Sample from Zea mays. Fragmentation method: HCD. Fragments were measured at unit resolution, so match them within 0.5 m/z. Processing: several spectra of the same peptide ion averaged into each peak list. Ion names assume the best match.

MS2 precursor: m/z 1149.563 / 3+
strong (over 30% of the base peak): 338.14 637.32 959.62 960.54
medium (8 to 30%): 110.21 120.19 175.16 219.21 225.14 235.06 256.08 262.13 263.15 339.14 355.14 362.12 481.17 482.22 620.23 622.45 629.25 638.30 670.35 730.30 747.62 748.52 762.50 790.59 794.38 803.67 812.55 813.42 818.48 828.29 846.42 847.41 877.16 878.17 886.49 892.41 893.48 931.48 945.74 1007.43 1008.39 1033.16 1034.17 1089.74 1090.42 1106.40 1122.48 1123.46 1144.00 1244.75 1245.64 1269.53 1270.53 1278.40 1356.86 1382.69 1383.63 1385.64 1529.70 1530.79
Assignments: 120.19: immonium F | 175.16: y1 | 219.21: a2 | 338.14: y2 | 362.12: b3 | 481.17: a4 | 620.23: y5-17 | 637.32: y5 | 638.30: y5 isotope | 812.55: b14^2 | 828.29: b7-18 | 846.42: b7 | 847.41: b7 isotope | 877.16: b15-18^2 | 892.41: y8 | 893.48: y8 isotope | 959.62: b16^2 | 1007.43: y9 | 1008.39: y9 isotope | 1033.16: b17^2 | 1089.74: b18^2 | 1122.48: y10 | 1123.46: y10 isotope | 1244.75: y21^2 | 1269.53: y11 | 1270.53: y11 isotope | 1278.40: b21^2 | 1382.69: y12 | 1383.63: y12 isotope | 1385.64: b12 | 1529.70: y13
Sequences that fit:
  VFDFLSHLPESLHTFFFLFDDVGVPSDYR - 0.99
Modifications: none
Molecular formula: C166H228N36O45
Protein: Catalase isozyme 3 (CAT3, P18123)
Taxon: Zea mays
Residues the ladder does not order: V1-D3, F4-H7, P9-L12, H13-T14, V22-V24, P25-D27